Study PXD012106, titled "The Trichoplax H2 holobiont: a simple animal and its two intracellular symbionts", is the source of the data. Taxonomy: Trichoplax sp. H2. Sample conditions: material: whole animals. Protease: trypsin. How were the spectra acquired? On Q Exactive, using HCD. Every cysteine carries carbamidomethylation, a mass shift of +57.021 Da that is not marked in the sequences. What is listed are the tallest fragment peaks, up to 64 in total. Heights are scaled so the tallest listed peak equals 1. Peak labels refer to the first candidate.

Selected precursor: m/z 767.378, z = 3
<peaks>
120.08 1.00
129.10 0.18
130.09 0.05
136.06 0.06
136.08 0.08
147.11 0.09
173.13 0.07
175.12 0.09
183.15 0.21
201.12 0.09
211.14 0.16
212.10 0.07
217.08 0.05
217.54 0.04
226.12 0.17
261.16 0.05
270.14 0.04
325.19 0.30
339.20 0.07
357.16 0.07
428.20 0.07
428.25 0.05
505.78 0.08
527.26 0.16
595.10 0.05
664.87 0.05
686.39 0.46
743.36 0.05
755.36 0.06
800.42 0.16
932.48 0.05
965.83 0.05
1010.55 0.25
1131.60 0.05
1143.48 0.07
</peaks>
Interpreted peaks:
F immonium 120.08
y7+ 686.39
internal PLN 325.19
y10+ 1010.55
internal PL-CO 183.15
y1-H2O+ 129.10
y8+ 800.42
b5+ 527.26
internal PL 211.14
y1+ 147.11
y10++ 505.78
b11+ 1143.48
b4+ 428.20
internal NP 212.10
b3+ 357.16
b7+ 755.36
internal ES 217.08
y2+ 261.16
y1-NH3+ 130.09
Suggested sequence: CPVAVVESEDGFPLNPGGTLNK (highly likely, 90%)
Cleavages seen: 10 of 21
Protein: Arrestin C-terminal-like domain-containing protein (TRIADDRAFT_64255, B3S7M0)
Protein positions: 268-289